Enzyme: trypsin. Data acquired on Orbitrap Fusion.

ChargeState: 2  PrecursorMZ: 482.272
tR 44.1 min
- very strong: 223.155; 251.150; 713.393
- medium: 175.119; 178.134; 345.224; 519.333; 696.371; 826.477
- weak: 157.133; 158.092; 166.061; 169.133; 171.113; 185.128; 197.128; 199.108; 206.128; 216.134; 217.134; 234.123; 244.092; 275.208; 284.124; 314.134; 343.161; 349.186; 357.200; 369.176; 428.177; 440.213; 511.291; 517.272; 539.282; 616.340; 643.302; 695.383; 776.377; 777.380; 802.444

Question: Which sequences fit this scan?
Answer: {"HLPVGDAVR": "99%"}

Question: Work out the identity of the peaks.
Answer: y1-NH3 at 158.092; int(PV-CO) at 169.133; int(AV) at 171.113; y1 at 175.119; int(PV) at 197.128; a2 at 223.155; int(GDA) at 244.092; b2 at 251.150; int(VGDA) at 343.161; y3 at 345.224; y7²⁺ at 357.200; int(PVGD) at 369.176; int(PVGDA) at 440.213; y5 at 517.272; int(PVGDAV) at 539.282; y6 at 616.340; y7-H2O at 695.383; y7-NH3 at 696.371; y7 at 713.393; y8 at 826.477

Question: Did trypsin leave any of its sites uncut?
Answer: Missed cleavages: none.